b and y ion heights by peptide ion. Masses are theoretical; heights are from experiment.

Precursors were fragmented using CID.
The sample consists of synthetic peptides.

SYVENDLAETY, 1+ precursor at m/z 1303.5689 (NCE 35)
479.214; 100 (b4) / 593.257; 200 (b5)
596.293; 200 (y5) / 708.284; 900 (b6)
711.320; 300 (y6) / 821.368; 1600 (b7)
825.362; 500 (y7) / 892.405; 3501 (b8)
954.405; 800 (y8) / 1021.447; 7002 (b9)
1053.474; 700 (y9) / 1122.495; 10000 (b10)

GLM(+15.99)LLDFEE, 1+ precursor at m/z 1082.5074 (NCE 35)
431.232; 400 (b4) / 544.316; 1899 (b5)
652.282; 300 (y5) / 659.343; 1300 (b6)
765.367; 700 (y6) / 806.412; 7202 (b7)
912.402; 800 (y7) / 935.454; 10000 (b8)

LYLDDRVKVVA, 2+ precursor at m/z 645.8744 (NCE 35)
189.123; 100 (y2) / 277.155; 2400 (b2)
288.192; 400 (y3) / 390.239; 400 (b3)
393.745; 300 (y7 2+) / 416.287; 400 (y4)
451.259; 200 (y8 2+) / 502.282; 1600 (b8 2+)
505.266; 600 (b4) / 507.801; 1899 (y9 2+)
515.355; 400 (y5) / 551.816; 9302 (b9 2+)
589.332; 1300 (y10 2+) / 601.351; 10000 (b10 2+)
620.293; 900 (b5) / 671.456; 1300 (y6)
776.394; 600 (b6) / 786.483; 1300 (y7)
875.462; 1801 (b7) / 901.510; 1700 (y8)
1003.557; 3401 (b8) / 1014.594; 2600 (y9)
1102.625; 1300 (b9) / 1177.658; 200 (y10)

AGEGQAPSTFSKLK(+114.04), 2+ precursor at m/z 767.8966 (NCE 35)
258.108; 100 (b3) / 261.156; 800 (y1)
315.130; 200 (b4) / 374.240; 700 (y2)
443.188; 400 (b5) / 502.335; 700 (y3)
511.287; 500 (y8 2+) / 514.226; 1500 (b6)
546.806; 200 (y9 2+) / 589.367; 1300 (y4)
610.835; 100 (y10 2+) / 637.822; 200 (b13 2+)
639.346; 1100 (y11 2+) / 698.310; 200 (b8)
703.867; 800 (y12 2+) / 732.378; 400 (y13 2+)
736.435; 1100 (y5) / 799.358; 200 (b9)
837.483; 700 (y6) / 924.515; 300 (y7)
946.427; 500 (b10) / 1021.568; 10000 (y8)
1033.458; 300 (b11) / 1092.605; 2300 (y9)
1161.553; 500 (b12) / 1274.638; 1400 (b13)

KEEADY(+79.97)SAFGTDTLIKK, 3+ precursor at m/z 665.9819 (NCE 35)
258.145; 600 (b2) / 275.208; 1400 (y2)
301.715; 700 (y5 2+) / 359.229; 700 (y6 2+)
387.187; 400 (b3) / 388.292; 1100 (y3)
408.644; 400 (b6 2+) / 409.753; 800 (y7 2+)
438.263; 2600 (y8 2+) / 452.160; 1100 (b7 2+)
458.225; 500 (b4) / 487.679; 600 (b8 2+)
501.376; 1200 (y4) / 511.798; 7002 (y9 2+)
547.316; 1400 (y10 2+) / 561.213; 700 (b9 2+)
573.251; 2200 (b5) / 589.724; 700 (b10 2+)
590.832; 800 (y11 2+) / 602.424; 5400 (y5)
640.248; 1200 (b11 2+) / 697.761; 1200 (b12 2+)
712.347; 2500 (y12 2+) / 717.451; 3101 (y6)
748.285; 1801 (b13 2+) / 769.861; 1200 (y13 2+)
804.827; 700 (b14 2+) / 805.379; 4299 (y14 2+)
816.281; 1200 (b6) / 818.498; 2500 (y7)
861.369; 2500 (b15 2+) / 869.900; 1801 (y15 2+)
875.520; 9199 (y8) / 903.313; 2600 (b7)
925.416; 10000 (b16 2+) / 934.422; 7402 (y16 2+)
974.350; 8599 (b8) / 1022.588; 3601 (y9)
1093.625; 800 (y10) / 1121.419; 3101 (b9)
1178.440; 600 (b10) / 1180.657; 200 (y11)
1394.515; 400 (b12) / 1608.646; 300 (b14)
1609.751; 300 (y14) / 1721.731; 100 (b15)

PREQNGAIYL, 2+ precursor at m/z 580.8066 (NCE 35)
254.161; 400 (b2) / 295.165; 5098 (y2)
341.667; 100 (b6 2+) / 377.186; 400 (b7 2+)
383.204; 200 (b3) / 408.249; 300 (y3)
433.728; 1300 (b8 2+) / 511.262; 500 (b4)
515.259; 5400 (b9 2+) / 536.308; 1000 (y5)
625.305; 500 (b5) / 650.351; 100 (y6)
753.364; 1500 (b7) / 866.448; 10000 (b8)
907.452; 100 (y8) / 1029.511; 400 (b9)

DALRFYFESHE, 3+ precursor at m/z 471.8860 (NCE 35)
148.060; 300 (y1) / 186.579; 100 (y3 2+)
187.071; 700 (b2) / 228.632; 100 (b4 2+)
300.155; 200 (b3) / 302.166; 300 (b5 2+)
324.635; 1500 (y5 2+) / 372.151; 900 (y3)
383.698; 2100 (b6 2+) / 406.167; 1000 (y6 2+)
456.257; 600 (b4) / 457.232; 2700 (b7 2+)
501.194; 1700 (y4) / 521.753; 600 (b8 2+)
557.751; 1500 (y8 2+) / 603.325; 500 (b5)
614.293; 10000 (y9 2+) / 633.799; 1300 (b10 2+)
648.262; 2600 (y5) / 649.812; 1100 (y10 2+)
766.388; 700 (b6) / 811.326; 300 (y6)

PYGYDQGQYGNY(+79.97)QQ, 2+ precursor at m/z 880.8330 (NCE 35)
275.135; 600 (y2) / 318.145; 200 (b3)
481.208; 1801 (b4) / 518.165; 1000 (y3)
596.235; 2700 (b5) / 632.208; 800 (y4)
689.229; 5498 (y5) / 724.294; 5200 (b6)
781.315; 1400 (b7) / 852.292; 10000 (y6)
909.374; 6099 (b8) / 980.351; 1100 (y7)
1037.372; 4600 (y8) / 1072.437; 6401 (b9)
1129.458; 1000 (b10) / 1165.431; 1000 (y9)
1243.501; 1200 (b11) / 1280.458; 2500 (y10)
1486.531; 5898 (b12) / 1614.590; 6001 (b13)

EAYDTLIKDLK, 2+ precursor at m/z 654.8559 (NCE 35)
201.087; 500 (b2) / 260.197; 9600 (y2)
308.705; 100 (y5 2+) / 364.150; 400 (b3)
365.247; 300 (y6 2+) / 375.224; 3601 (y3)
415.771; 3501 (y7 2+) / 467.748; 400 (b8 2+)
473.284; 1200 (y8 2+) / 479.177; 2100 (b4)
503.319; 5400 (y4) / 525.261; 700 (b9 2+)
554.816; 10000 (y9 2+) / 580.225; 1100 (b5)
581.803; 1100 (b10 2+) / 590.335; 5898 (y10 2+)
616.403; 5498 (y5) / 693.309; 2200 (b6)
729.487; 3799 (y6) / 806.393; 2700 (b7)
830.535; 6602 (y7) / 934.488; 400 (b8)
945.562; 3701 (y8) / 1049.515; 9702 (b9)
1108.625; 1801 (y9) / 1162.599; 3101 (b10)

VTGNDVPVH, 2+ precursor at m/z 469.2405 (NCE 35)
156.077; 2800 (y1) / 201.123; 3101 (b2)
226.137; 2300 (y4 2+) / 255.145; 200 (y2)
340.672; 300 (y6 2+) / 352.198; 7100 (y3)
369.182; 700 (y7 2+) / 372.188; 600 (b4)
419.706; 3999 (y8 2+) / 451.266; 5801 (y4)
487.215; 1300 (b5) / 566.293; 1400 (y5)
586.283; 2200 (b6) / 680.336; 800 (y6)
683.336; 200 (b7) / 737.358; 10000 (y7)
782.404; 1400 (b8) / 838.405; 1300 (y8)

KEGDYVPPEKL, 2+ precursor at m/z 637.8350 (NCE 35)
258.145; 200 (b2) / 260.197; 500 (y2)
430.193; 900 (b4) / 486.292; 700 (y4)
572.288; 400 (b10 2+) / 573.787; 100 (y10 2+)
583.345; 10000 (y5) / 593.257; 400 (b5)
682.413; 400 (y6) / 692.325; 8398 (b6)
789.378; 800 (b7) / 845.477; 1000 (y7)
886.430; 200 (b8) / 1015.473; 2400 (b9)
1017.525; 900 (y9) / 1143.568; 100 (b10)
1146.568; 1300 (y10)

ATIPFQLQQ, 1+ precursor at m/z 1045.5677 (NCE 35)
658.356; 600 (b6) / 663.346; 100 (y5)
760.399; 10000 (y6) / 771.440; 500 (b7)
873.483; 1000 (y7) / 899.499; 800 (b8)

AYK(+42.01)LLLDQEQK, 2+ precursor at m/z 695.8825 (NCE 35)
235.108; 200 (b2) / 275.171; 800 (y2)
324.153; 200 (y5 2+) / 372.736; 100 (b6 2+)
380.695; 100 (y6 2+) / 404.214; 1500 (y3)
405.213; 6899 (b3) / 430.250; 300 (b7 2+)
437.237; 500 (y7 2+) / 494.279; 300 (b8 2+)
518.297; 4099 (b4) / 532.273; 2800 (y4)
558.800; 200 (b9 2+) / 578.832; 4399 (y9 2+)
622.830; 900 (b10 2+) / 631.381; 9800 (b5)
647.299; 10000 (y5) / 660.364; 500 (y10 2+)
744.465; 9800 (b6) / 760.384; 7998 (y6)
859.492; 2600 (b7) / 873.468; 6499 (y7)
986.552; 6899 (y8) / 987.551; 3701 (b8)
1116.594; 2600 (b9) / 1156.657; 900 (y9)
1244.652; 3999 (b10)